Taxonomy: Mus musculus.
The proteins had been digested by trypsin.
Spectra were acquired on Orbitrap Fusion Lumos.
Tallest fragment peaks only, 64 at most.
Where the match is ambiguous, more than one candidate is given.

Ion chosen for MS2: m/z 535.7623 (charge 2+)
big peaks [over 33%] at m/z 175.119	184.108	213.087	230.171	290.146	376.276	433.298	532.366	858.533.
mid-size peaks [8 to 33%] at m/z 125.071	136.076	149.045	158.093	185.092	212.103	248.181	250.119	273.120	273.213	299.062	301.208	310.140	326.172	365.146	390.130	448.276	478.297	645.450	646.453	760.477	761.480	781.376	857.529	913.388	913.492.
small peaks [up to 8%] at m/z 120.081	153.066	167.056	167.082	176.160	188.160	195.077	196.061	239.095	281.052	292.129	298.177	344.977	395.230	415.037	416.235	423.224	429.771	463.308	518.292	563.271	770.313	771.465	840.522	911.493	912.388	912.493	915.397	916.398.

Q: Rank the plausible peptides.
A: [TMT6plex]-AFSMDDR
Posterior probability: 98%

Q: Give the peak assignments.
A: 120.081: imm(F), 158.093: y(1)-NH3, 175.119: y(1), 230.171: cleaved tag, 273.120: y(2)-NH3, 273.213: a(1), 290.146: y(2), 301.208: b(1), 448.276: b(2), 770.313: y(6), 781.376: b(5)

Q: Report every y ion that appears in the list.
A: y1, y2 and y6.

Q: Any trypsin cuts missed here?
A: None present.

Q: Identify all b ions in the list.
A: b1, b2 and b5.